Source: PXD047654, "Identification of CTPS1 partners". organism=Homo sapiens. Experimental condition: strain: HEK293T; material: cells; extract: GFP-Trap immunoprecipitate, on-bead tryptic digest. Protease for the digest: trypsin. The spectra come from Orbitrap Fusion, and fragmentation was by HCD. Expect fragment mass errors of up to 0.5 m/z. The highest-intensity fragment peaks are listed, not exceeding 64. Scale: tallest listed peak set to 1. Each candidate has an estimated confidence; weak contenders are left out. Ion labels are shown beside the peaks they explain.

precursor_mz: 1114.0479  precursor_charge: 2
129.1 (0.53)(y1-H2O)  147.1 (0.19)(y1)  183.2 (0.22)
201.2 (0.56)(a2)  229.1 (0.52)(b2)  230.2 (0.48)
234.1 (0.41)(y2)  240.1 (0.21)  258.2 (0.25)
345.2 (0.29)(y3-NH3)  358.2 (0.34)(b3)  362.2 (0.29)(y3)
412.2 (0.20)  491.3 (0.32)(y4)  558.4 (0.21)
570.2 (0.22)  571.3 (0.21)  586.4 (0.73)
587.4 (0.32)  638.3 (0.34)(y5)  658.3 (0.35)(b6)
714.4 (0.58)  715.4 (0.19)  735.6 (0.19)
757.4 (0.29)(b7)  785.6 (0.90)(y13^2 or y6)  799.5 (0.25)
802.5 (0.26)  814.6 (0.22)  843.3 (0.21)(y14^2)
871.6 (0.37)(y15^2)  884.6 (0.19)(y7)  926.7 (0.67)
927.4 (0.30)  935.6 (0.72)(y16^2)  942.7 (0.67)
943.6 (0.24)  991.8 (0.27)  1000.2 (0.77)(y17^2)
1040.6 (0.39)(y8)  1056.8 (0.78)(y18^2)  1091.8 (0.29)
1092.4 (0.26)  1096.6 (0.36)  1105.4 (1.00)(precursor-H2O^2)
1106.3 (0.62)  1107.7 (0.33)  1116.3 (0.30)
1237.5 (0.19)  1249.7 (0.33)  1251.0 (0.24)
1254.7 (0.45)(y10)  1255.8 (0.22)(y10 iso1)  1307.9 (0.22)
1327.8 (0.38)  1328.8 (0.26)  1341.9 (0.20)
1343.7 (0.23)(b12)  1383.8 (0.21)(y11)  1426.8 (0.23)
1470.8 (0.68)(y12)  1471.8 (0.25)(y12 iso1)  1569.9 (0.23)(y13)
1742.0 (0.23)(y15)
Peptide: DLEQGDVSETIRVFFEQSK
Conf.: 0.99
Explained intensity: 52%; Cleavages seen: 16 of 18; Source protein: DNA ligase 3 (LIG3, P49916); Protein's organism: Homo sapiens; Residues whose order the peaks leave open: T10-I11, V13-F14